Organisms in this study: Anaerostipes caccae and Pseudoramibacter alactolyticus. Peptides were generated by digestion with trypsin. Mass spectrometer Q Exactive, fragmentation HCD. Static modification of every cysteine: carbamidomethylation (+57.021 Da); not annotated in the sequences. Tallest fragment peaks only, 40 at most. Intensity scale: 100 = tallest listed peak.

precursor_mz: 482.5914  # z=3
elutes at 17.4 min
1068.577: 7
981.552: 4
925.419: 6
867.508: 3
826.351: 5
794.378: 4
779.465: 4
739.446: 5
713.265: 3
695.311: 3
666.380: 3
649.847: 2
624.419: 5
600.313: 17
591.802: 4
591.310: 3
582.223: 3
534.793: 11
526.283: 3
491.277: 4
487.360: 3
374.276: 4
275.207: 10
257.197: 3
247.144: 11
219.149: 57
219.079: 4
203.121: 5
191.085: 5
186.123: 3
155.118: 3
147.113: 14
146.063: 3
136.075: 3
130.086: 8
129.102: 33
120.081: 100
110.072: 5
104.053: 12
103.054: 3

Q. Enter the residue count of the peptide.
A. 12 residues long.

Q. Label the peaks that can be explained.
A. 147.113 y1, 275.207 y2, 374.276 y3, 487.360 y4, 624.419 y5, 739.446 y6, 867.508 y7, 981.552 y8, 491.277 y8^2, 1068.577 y9, 534.793 y9^2, 600.313 y10^2, 649.847 y11^2, 247.144 b2, 129.102 y1-H2O, 130.086 y1-NH3, 257.197 y2-H2O, 526.283 y9-NH3^2, 591.310 y10-H2O^2, 591.802 y10-NH3^2, 219.149 a2, 191.085 int(MS-CO), 219.079 int(MS), 104.053 imm. M, 110.072 imm. H, 120.081 imm. F

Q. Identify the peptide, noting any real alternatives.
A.
1. FVMSNQDHLVKK	confident, 99%

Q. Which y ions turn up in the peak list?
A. y1, y2, y3, y4, y5, y6, y7, y8, y9, y10 and y11.

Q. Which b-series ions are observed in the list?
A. b2.